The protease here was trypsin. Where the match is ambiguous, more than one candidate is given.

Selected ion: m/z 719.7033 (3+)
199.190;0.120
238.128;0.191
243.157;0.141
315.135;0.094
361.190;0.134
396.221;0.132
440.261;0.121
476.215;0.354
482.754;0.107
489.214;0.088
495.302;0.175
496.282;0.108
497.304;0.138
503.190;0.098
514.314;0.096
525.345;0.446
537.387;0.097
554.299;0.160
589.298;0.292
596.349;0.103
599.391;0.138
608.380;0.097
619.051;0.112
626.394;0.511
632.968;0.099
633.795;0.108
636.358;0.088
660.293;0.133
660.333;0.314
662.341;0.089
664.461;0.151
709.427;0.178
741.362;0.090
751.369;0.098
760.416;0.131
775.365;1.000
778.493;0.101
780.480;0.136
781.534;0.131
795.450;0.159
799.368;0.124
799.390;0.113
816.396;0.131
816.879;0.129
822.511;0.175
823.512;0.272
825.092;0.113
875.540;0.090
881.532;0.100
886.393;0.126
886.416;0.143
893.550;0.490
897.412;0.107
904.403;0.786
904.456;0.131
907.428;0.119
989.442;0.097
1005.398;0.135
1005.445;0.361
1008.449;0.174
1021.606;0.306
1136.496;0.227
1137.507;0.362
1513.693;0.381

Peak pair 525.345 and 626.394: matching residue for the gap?
The gap comes to 101.049. The residue that fits is threonine (T), residue mass 101.048.

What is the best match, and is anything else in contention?
1) ILLQGTPVAQMTEDAIDGER, firm

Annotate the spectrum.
[(775.365, "y(7)"), (904.403, "y(8)"), (626.394, "b(6)"), (893.550, "b(9)"), (525.345, "b(5)"), (1513.693, "y(14)-H2O"), (1005.445, "y(9)"), (476.215, "y(4)"), (660.333, "y(6)"), (1021.606, "b(10)"), (589.298, "y(5)"), (1136.496, "y(10)"), (822.511, "b(8)"), (816.879, "y(15)^2"), (886.393, "y(8)-H2O"), (608.380, "b(6)-H2O"), (875.540, "b(9)-H2O")]

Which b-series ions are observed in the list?
b5, b6, b8, b9 and b10.

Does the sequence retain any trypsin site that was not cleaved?
No, none.